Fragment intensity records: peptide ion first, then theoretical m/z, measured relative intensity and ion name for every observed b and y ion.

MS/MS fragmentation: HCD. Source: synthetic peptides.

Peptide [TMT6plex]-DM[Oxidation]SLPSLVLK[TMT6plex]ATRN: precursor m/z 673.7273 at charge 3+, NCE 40
133.061	70 y1
289.162	93 y2
345.197	999 b1
390.210	116 y3
409.756	93 y5^2
461.247	395 y4
466.298	163 y6^2
492.233	163 b2
515.832	163 y7^2
572.374	139 y8^2
579.265	349 b3
615.890	70 y9^2
664.417	906 y10^2
692.349	418 b4
720.959	465 y11^2
764.475	186 y12^2
818.505	232 y5
876.433	139 b6
931.589	395 y6
989.518	116 b7
1030.657	139 y7
1143.741	46 y8
1230.773	93 y9
1327.826	395 y10

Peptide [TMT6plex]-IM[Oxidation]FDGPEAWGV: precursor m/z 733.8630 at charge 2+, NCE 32
118.086	20 y1
175.108	60 y2
343.254	80 b1
361.187	190 y3
490.290	130 b2
637.358	100 b3
752.385	400 b4
809.406	769 b5
1035.502	500 b7
1106.539	999 b8

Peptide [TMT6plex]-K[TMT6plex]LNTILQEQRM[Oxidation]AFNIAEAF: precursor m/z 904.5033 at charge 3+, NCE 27
166.086	904 y1
237.123	999 y2
366.166	190 y3
407.781	95 b3^2
437.203	190 y4
458.305	190 b4^2
514.847	476 b5^2
550.287	48 y5
571.389	428 b6^2
635.418	285 b7^2
699.940	333 b8^2
763.969	95 b9^2
842.020	143 b10^2
915.537	48 b11^2
951.056	190 b12^2
1024.590	333 b13^2
1028.687	48 b5
1081.611	809 b14^2
1138.153	571 b15^2
1173.672	571 b16^2
1238.193	381 b17^2
1273.712	95 b18^2

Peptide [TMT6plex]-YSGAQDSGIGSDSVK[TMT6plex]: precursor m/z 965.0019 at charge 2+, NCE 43
376.276	999 y1
393.234	629 b1
475.344	180 y2
480.266	350 b2
537.287	410 b3
562.376	679 y3
608.324	340 b4
677.403	80 y4
736.383	160 b5
764.435	70 y5
821.457	200 y6
851.410	450 b6
934.541	40 y7
938.442	110 b7
991.562	30 y8
995.463	160 b8
1078.594	90 y9
1108.547	40 b9
1165.569	20 b10
1367.628	50 b12

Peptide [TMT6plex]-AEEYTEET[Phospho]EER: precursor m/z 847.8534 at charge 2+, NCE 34
175.119	999 y1
301.207	350 b1
304.162	909 y2
430.250	360 b2
433.204	430 y3
559.292	430 b3
722.356	420 b4
823.404	360 b5
952.446	569 b6
1081.489	350 b7

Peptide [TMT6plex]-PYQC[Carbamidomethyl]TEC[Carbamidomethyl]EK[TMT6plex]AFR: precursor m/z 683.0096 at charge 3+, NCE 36
175.119	999 y1
322.187	114 y2
375.745	227 y4^2
393.224	114 y3
490.286	318 b2
520.281	409 y6^2
584.803	91 y7^2
618.345	500 b3
635.327	136 y8^2
715.342	159 y9^2
750.482	136 y4
779.371	204 y10^2
827.902	409 b9^2
860.903	182 y11^2
863.421	295 b10^2
879.423	182 b5
1008.466	295 b6
1039.556	182 y6
1168.598	114 y7
1269.646	159 y8
1297.539	114 b8
1429.677	182 y9